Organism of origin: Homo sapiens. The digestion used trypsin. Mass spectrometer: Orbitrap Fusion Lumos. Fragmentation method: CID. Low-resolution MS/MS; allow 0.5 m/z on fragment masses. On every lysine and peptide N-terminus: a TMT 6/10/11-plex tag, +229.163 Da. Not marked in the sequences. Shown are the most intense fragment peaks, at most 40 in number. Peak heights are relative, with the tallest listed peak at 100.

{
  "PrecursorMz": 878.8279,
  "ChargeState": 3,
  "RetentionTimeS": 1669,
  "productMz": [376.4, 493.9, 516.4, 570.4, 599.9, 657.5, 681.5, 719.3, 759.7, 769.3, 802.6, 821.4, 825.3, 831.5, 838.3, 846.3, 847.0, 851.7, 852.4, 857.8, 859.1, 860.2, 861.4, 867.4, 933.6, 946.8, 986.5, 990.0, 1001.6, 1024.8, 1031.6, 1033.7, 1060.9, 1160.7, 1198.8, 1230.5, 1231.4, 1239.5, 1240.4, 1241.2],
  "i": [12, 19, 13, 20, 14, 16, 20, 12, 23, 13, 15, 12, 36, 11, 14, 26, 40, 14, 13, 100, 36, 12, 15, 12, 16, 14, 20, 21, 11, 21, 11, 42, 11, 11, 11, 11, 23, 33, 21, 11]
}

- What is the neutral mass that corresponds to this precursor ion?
  The value is 2633.462 Da, the product of (m/z − 1.00728) and 3.

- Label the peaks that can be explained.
  1031.6 y8, 516.4 y8++, 1160.7 y9, 719.3 y11++, 825.3 y13++, 946.8 y16++, 1060.9 y18++, 986.5 b7, 493.9 b7++, 1198.8 b9, 599.9 b9++, 681.5 b10++, 802.6 b12++, 838.3 b13++, 759.7 y5 or y19+++

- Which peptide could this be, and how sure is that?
  ERVEAGDVIYIEANSGAVKR
Conf.: confident
Alternative assignments: -

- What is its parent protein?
  RuvB-like 1 (RUVBL1, Q9Y265), residues 183 to 202.

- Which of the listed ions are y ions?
  y8, y9, y11, y13, y16 and y18.

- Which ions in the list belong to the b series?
  b7, b9, b10, b12 and b13.